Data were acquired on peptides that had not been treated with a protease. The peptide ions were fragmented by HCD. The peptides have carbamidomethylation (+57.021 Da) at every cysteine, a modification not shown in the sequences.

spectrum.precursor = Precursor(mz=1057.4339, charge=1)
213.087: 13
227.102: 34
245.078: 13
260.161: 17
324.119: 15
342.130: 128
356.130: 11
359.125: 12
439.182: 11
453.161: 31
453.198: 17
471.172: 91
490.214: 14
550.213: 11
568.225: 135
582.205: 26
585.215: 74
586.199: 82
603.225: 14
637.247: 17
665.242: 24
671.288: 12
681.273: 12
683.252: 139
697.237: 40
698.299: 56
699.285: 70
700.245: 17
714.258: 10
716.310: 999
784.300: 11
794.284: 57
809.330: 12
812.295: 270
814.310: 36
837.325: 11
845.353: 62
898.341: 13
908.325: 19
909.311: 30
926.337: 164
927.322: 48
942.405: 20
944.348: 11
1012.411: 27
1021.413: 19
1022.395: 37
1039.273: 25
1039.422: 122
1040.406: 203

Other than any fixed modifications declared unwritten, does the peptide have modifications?
No modification to report.

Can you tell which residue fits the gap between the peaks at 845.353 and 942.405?
They sit 97.052 apart, and that matches proline (P) (residue mass 97.053).

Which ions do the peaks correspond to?
y4 at 490.21; y6 at 716.31; y7 at 845.35; y8 at 942.41; b2 at 213.09; b3 at 342.13; b4 at 439.18; b5 at 568.23; b6 at 683.25; b7 at 812.30; b8 at 926.34; y6-H2O at 698.30; y6-NH3 at 699.29; b5-H2O at 550.21; b6-H2O at 665.24; b7-H2O at 794.28; b8-H2O at 908.33; b8-NH3 at 909.31; a7 at 784.30; a8 at 898.34; precursor-H2O at 1039.42; precursor-NH3 at 1040.41; internal-PE at 227.10; internal-ED at 245.08; internal-PEPE at 453.20; internal-EPED at 471.17; internal-PEDEN at 585.22

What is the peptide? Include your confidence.
DPEPEDENL
Est. probability: 0.99